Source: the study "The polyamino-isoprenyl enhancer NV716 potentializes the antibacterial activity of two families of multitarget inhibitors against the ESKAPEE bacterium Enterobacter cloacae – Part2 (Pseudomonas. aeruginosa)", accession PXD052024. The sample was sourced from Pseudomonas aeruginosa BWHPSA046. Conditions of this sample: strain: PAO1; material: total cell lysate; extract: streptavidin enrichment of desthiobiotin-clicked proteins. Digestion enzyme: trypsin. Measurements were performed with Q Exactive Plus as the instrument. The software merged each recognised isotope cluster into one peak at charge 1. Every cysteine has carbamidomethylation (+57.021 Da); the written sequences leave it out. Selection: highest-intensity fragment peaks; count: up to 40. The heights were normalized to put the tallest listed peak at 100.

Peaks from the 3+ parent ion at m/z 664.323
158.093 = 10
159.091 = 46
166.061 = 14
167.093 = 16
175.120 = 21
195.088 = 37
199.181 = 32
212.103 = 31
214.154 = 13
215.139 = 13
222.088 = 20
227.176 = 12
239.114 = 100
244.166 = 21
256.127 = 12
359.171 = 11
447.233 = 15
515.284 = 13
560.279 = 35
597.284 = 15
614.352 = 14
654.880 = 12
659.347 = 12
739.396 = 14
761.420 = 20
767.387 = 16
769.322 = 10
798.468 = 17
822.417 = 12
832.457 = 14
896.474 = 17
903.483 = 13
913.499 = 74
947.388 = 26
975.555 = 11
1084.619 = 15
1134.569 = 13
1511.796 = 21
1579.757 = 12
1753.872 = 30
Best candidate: GVAGDLGTAEGCAAFVAAEPK
Est. probability: 90%
Modifications: only the fixed ones
Intensity explained: 10%
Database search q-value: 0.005
Precursor neutral mass: 1989.947 Da
Interpreted peaks:
158.093 = 10 "?"
159.091 = 46 "?"
166.061 = 14 "?"
167.093 = 16 "?"
175.120 = 21 "?"
195.088 = 37 "?"
199.181 = 32 "?"
212.103 = 31 "?"
214.154 = 13 "?"
215.139 = 13 "?"
222.088 = 20 "?"
227.176 = 12 "?"
239.114 = 100 "?"
244.166 = 21 "y2"
256.127 = 12 "?"
359.171 = 11 "?"
447.233 = 15 "?"
515.284 = 13 "y5"
560.279 = 35 "?"
597.284 = 15 "?"
614.352 = 14 "y6"
654.880 = 12 "?"
659.347 = 12 "?"
739.396 = 14 "?"
761.420 = 20 "y7"
767.387 = 16 "?"
769.322 = 10 "?"
798.468 = 17 "?"
822.417 = 12 "?"
832.457 = 14 "y8"
896.474 = 17 "?"
903.483 = 13 "?"
913.499 = 74 "?"
947.388 = 26 "?"
975.555 = 11 "?"
1084.619 = 15 "?"
1134.569 = 13 "?"
1511.796 = 21 "?"
1579.757 = 12 "?"
1753.872 = 30 "?"